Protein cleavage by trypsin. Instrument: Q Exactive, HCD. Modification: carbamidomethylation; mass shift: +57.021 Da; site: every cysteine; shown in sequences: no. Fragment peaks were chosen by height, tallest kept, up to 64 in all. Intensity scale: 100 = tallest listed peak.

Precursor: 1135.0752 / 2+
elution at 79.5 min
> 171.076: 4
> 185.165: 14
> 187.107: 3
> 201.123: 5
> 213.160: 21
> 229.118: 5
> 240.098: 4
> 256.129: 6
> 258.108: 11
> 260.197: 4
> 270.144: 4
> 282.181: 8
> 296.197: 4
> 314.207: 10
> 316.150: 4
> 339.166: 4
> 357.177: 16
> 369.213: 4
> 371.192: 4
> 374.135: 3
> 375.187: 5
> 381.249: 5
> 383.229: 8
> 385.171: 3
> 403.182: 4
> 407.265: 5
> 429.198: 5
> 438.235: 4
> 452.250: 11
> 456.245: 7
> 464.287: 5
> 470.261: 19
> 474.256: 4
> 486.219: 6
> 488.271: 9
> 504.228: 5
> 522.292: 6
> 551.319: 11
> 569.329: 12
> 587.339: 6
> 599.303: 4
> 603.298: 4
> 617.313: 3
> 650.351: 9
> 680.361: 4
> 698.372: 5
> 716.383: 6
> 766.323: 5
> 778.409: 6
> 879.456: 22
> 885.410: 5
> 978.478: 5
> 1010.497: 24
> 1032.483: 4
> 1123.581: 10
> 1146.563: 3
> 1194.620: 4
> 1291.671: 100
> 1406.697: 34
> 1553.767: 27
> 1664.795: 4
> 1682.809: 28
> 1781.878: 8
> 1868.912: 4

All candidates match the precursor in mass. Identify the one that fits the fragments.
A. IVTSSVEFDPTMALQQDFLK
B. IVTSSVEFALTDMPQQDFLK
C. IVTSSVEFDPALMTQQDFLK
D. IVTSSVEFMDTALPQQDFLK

Chosen: C (IVTSSVEFDPALMTQQDFLK). Per candidate, the matched b and y ions number 18 for A, 16 for B, 22 for C and 16 for D.

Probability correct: 99%
Identified fragments:
| m/z | ion |
|---|---|
| 260.20 | y2 |
| 407.27 | y3 |
| 522.29 | y4 |
| 650.35 | y5 |
| 778.41 | y6 |
| 879.46 | y7 |
| 1010.50 | y8 |
| 1123.58 | y9 |
| 1194.62 | y10 |
| 1291.67 | y11 |
| 1406.70 | y12 |
| 1553.77 | y13 |
| 1682.81 | y14 |
| 1781.88 | y15 |
| 1868.91 | y16 |
| 213.16 | b2 |
| 314.21 | b3 |
| 488.27 | b5 |
| 587.34 | b6 |
| 716.38 | b7 |
| 978.48 | b9 |
| 1146.56 | b11 |
| 1664.80 | y14-H2O |
| 296.20 | b3-H2O |
| 383.23 | b4-H2O |
| 470.26 | b5-H2O |
| 569.33 | b6-H2O |
| 698.37 | b7-H2O |
| 185.17 | a2 |
| 187.11 | internal-SV |
| 201.12 | internal-VT |
| 229.12 | internal-VE |
| 282.18 | internal-PAL |
| 316.15 | internal-SVE |
| 375.19 | internal-VTSS |
| 403.18 | internal-SSVE |